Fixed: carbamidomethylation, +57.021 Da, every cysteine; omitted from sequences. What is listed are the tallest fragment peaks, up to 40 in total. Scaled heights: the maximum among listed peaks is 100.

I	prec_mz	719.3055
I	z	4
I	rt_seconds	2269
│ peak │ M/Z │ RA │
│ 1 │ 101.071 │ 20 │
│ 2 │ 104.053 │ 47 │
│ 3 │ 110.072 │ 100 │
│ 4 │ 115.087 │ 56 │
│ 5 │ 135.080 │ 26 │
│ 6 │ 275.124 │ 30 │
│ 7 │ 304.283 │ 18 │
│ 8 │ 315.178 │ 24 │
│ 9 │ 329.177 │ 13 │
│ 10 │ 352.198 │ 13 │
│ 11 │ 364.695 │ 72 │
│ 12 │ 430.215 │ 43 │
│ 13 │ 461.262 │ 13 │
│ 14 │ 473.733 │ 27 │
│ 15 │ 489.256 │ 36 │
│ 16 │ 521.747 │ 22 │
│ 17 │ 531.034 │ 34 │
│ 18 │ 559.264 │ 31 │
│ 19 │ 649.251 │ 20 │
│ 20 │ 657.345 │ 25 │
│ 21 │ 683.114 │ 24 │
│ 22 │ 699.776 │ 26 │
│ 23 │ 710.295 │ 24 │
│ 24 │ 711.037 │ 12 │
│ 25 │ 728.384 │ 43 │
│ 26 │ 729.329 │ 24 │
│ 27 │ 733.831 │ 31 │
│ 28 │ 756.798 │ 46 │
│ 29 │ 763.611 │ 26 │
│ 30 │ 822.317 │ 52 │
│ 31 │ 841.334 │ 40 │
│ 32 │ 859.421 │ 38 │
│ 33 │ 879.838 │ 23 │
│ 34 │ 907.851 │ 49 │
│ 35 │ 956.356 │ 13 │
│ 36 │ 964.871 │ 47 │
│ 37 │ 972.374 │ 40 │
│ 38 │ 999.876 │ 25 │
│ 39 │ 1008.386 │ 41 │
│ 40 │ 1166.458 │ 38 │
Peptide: LTHHPAAMSNGNMNTMGHMMEMMGSR [0.99]
Calculated monoisotopic mass: 2873.1780 Da
Mass error: +5.2 ppm
Cleavages seen: 16 of 25
Species: Homo sapiens
Order not fixed by the main ion series: L1-H3, P5-A6, G17-H18, E21-R26
Fragment matches:
M immonium: 104.053
H immonium: 110.072
int(HH): 275.124
b6^2+: 329.177
b3: 352.198
b7^2+: 364.695
b8^2+: 430.215
a4: 461.262
b9^2+: 473.733
b4: 489.256
b10-H2O^2+: 521.747
b11^2+: 559.264
y11^2+: 649.251
b6: 657.345
y12^2+: 699.776
y6: 710.295
b7: 728.384
y13^2+: 756.798
y14^2+: 822.317
y7: 841.334
b8: 859.421
y16^2+: 907.851
y17-NH3^2+: 956.356
y17^2+: 964.871
y8: 972.374
y18-NH3^2+: 999.876
y18^2+: 1008.386
y10: 1166.458

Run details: Organism of origin: Homo sapiens. Recorded for this sample: strain: U2OS; material: cells; extract: SUMO-modified peptides enriched; method: Q Exactive HF, fractionated; fraction: fraction 6. Fragmented using HCD.